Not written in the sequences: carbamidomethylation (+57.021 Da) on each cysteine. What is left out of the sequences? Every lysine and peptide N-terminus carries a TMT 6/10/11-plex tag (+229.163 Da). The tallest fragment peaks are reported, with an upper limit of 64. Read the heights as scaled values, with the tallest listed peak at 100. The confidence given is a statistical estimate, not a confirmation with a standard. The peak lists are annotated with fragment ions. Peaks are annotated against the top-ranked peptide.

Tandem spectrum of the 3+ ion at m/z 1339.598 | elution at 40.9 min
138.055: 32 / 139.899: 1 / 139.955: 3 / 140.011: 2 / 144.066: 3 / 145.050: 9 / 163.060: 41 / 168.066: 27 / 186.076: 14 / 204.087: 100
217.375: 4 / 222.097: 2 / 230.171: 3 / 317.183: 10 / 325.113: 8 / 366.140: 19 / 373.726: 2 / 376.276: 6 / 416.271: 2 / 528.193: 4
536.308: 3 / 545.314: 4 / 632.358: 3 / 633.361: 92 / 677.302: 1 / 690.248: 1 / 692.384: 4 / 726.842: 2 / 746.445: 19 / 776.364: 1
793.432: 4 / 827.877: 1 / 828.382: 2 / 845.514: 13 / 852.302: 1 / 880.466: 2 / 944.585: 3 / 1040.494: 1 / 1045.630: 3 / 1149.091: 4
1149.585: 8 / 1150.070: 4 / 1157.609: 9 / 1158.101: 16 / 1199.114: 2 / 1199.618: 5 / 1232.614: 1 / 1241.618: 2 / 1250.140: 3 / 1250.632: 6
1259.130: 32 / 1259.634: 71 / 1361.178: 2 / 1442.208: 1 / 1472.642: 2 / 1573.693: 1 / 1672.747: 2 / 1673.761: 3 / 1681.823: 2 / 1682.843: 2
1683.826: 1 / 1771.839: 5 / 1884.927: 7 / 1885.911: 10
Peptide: unknown

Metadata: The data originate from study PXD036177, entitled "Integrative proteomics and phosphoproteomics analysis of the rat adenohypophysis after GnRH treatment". Sample organism: Rattus norvegicus. Sample conditions: material: adenohypophysis; multiplexed conditions: negative control and GnRH (gonadorelin) treated. The proteins were cleaved with trypsin. These are HCD spectra acquired on Q Exactive HF.